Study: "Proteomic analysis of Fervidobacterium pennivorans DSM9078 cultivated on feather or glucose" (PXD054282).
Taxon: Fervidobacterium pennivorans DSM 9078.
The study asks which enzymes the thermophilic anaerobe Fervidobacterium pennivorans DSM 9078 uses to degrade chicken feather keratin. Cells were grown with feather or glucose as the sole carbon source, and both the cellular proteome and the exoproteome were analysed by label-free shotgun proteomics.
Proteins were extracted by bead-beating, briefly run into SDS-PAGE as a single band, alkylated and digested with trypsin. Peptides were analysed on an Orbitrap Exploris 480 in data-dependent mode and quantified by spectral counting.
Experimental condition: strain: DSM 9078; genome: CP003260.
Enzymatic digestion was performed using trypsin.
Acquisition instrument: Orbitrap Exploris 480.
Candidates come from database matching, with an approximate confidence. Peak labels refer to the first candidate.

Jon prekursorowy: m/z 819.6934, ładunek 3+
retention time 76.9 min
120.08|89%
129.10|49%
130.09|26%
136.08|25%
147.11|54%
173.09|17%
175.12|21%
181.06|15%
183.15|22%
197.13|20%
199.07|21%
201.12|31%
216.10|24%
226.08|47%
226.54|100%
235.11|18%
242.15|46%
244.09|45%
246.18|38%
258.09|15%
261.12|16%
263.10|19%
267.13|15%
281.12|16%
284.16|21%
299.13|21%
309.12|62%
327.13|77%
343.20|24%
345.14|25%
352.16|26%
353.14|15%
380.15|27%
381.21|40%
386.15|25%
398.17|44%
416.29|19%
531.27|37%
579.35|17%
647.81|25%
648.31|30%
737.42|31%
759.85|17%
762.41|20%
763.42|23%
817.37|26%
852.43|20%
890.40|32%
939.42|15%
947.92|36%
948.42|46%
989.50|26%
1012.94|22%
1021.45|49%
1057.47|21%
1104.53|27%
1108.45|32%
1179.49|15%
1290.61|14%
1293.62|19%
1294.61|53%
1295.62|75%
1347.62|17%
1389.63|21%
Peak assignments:
- 147.11: y1 +K
- 246.18: y2 +V
- 416.29: y4 +GL
- 579.35: y5 +Y
- 737.42: y7 +TG
- 852.43: y8 +D
- 989.50: y9 +H
- 1104.53: y10 +D
- 1290.61: y11 +W
- 1347.62: y12 +G
- 759.85: y14++ +GN
- 890.40: y16++ +FN
- 947.92: y17++ +D
- 1021.45: y18++ +F
- 244.09: b2 +EN
- 345.14: b3 +T
- 129.10: y1-H2O
- 130.09: y1-NH3
- 939.42: y17-NH3++
- 1012.94: y18-NH3++
- 226.08: b2-H2O
- 327.13: b3-H2O
- 398.17: b4-H2O
- 216.10: a2
- 173.09: internal-TA
- 235.11: internal-FD-CO
- 263.10: internal-FD
- 120.08: immonium F
- 136.08: immonium Y
- 948.42: y17++ iso1
What it could be:
1. ENTAFDFNGNGWDHDTGYGLVK	0.99
Chemical formula: C109H149N29O37 | Theoretical neutral mass: 2456.0669 Da | Error: -3.5 ppm | Share of listed intensity explained: 50% | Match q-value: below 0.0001 | Protein's organism: Fervidobacterium pennivorans | Precursor neutral mass: 2456.058 Da | Cleavage: one end was not made by the enzyme